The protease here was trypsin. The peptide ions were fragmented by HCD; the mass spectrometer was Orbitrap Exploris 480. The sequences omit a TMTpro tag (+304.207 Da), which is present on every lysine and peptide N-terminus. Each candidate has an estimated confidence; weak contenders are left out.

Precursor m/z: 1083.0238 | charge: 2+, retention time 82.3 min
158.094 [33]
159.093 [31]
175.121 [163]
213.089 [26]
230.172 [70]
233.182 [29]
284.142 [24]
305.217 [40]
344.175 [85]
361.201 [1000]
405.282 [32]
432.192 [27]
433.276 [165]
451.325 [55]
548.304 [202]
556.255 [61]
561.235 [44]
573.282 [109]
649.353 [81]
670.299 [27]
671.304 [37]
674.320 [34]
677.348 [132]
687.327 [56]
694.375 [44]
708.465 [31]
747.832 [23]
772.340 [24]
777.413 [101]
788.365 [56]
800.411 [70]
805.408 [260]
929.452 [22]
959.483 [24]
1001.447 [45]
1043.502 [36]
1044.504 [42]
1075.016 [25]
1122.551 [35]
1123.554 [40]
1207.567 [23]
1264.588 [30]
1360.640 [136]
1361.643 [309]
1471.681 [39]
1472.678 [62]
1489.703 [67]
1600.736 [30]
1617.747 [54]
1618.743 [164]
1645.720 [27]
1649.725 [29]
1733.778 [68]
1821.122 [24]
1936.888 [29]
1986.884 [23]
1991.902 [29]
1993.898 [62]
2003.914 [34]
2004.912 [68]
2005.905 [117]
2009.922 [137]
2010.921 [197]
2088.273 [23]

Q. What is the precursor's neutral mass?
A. Mass (neutral) 2164.033 Da, computed as (m/z − 1.00728) × 2.

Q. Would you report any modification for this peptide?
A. None.

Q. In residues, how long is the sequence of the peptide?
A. 15 amino acid residues.

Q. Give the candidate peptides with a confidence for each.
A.
  QDEQPGYNELNPDWR: high, 99%

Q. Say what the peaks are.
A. 361.201 = y2; 805.408 = b4; 548.304 = b2; 433.276 = b1; 175.121 = y1; 1360.640 = y11; 677.348 = b3; 573.282 = y4; 777.413 = a4; 344.175 = y2-NH3; 649.353 = a3; 800.411 = y6; 1472.678 = y12-NH3+i; 556.255 = y4-NH3; 687.327 = y5; 1617.747 = y13; 561.235 = internal-PGYNE; 1044.504 = y8+i; 305.217 = whole tag; 1123.554 = b7+i; 1471.681 = y12-NH3; 1043.502 = y8; 1122.551 = b7; 674.320 = internal-PGYNEL; 158.094 = y1-NH3; 405.282 = a1; 159.093 = imm. W; 432.192 = internal-PGYN; 670.299 = y5-NH3; 213.089 = internal-PD; 959.483 = b6; 929.452 = y7

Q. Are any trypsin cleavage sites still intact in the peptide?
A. No.

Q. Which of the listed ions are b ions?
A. b1, b2, b3, b4, b6 and b7.

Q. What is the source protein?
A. Neuroblastoma amplified sequence (Nbas, E9Q411), residues 357 to 371.

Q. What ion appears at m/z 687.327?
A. m/z 687.327 represents y5, namely the last 5 residues (NPDWR), charge 1+.